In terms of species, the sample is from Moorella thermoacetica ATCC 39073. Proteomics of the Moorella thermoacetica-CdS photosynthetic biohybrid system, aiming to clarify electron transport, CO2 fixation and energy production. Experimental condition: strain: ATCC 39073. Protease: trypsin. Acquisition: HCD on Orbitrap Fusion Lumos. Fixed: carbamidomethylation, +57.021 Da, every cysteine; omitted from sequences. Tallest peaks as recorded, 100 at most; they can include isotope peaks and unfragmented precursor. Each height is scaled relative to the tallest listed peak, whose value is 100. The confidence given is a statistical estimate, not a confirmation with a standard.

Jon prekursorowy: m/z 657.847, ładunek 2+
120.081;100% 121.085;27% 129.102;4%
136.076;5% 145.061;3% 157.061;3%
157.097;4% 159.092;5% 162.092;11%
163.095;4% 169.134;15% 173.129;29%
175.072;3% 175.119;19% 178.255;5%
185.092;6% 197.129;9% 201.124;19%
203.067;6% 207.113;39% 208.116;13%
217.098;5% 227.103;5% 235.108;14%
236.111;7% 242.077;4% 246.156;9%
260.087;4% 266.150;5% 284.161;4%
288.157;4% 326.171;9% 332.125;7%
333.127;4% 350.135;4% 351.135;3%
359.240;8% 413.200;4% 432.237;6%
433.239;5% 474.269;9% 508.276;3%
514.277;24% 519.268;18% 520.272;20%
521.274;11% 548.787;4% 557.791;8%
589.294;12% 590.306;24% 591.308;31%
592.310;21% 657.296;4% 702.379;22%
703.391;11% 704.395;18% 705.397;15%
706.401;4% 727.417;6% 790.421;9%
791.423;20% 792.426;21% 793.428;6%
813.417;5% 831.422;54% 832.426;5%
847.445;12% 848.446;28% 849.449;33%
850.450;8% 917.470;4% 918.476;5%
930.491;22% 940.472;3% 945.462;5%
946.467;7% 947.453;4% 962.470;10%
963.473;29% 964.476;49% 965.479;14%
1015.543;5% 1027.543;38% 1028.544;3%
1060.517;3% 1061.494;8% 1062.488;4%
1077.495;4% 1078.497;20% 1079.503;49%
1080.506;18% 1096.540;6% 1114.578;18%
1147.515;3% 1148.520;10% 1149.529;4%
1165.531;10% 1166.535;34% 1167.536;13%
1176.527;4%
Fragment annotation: 175.119 is y1 | 246.156 is y2 | 359.240 is y3 | 474.269 is y4 | 589.294 is y5 | 702.379 is y6 | 831.422 is y7 | 930.491 is y8 | 1027.543 is y9 | 514.277 is y9 2+ | 1114.578 is y10 | 557.791 is y10 2+ | 201.124 is b2 | 288.157 is b3 | 813.417 is y7-H2O | 548.787 is y10-H2O 2+ | 173.129 is a2 | 266.150 is internal-SPV-H2O | 284.161 is internal-SPV | 326.171 is internal-PVE | 832.426 is y7 iso1 | 1028.544 is y9 iso1
Top hit: SLSPVEIDDLAR
Certainty: 99%
PTMs: none
Molecular formula: C56H95N15O21
Calculated monoisotopic mass: 1313.6827 Da
Intensity explained: 25%
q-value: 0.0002
Measured neutral mass: 1313.679 Da
Specificity: one end was not made by the enzyme
Residues the ladder does not order: S1-L2